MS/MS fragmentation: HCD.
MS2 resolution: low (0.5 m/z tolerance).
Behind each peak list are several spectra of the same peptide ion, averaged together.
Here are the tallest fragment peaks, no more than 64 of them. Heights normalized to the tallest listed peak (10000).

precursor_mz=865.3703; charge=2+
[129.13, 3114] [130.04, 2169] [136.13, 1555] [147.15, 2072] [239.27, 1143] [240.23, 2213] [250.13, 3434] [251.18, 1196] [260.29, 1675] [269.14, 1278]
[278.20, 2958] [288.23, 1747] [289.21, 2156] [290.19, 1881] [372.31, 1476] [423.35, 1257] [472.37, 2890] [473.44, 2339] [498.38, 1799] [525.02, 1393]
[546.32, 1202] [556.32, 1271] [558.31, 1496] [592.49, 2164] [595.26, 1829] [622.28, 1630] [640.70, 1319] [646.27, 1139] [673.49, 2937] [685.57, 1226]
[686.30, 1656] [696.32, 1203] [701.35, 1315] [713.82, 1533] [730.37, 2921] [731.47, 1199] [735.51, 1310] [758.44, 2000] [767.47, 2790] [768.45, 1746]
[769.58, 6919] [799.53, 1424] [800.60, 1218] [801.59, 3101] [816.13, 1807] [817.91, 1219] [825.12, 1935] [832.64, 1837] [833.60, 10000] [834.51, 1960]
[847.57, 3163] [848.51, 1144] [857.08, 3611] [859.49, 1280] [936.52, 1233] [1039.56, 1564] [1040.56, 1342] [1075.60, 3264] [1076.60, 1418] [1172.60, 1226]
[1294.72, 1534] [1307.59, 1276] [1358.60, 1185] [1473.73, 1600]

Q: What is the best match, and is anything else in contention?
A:
- KQDGEGDSGGGM(+15.99)GDYLK (prob. 99%)

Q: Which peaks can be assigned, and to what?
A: 129.13 (y1-H2O+), 136.13 (Imm-Y), 147.15 (y1+), 239.27 (b2-H2O+), 240.23 (b2-NH3+), 260.29 (y2+), 372.31 (b3+), 423.35 (y3+), 558.31 (b5+), 595.26 (y5+), 730.37 (b7+), 731.47 (b7+ isotope), 799.53 (y7+), 801.59 (y16++), 1172.60 (y12+), 1307.59 (b14+), 1358.60 (y14+), 1473.73 (y15+)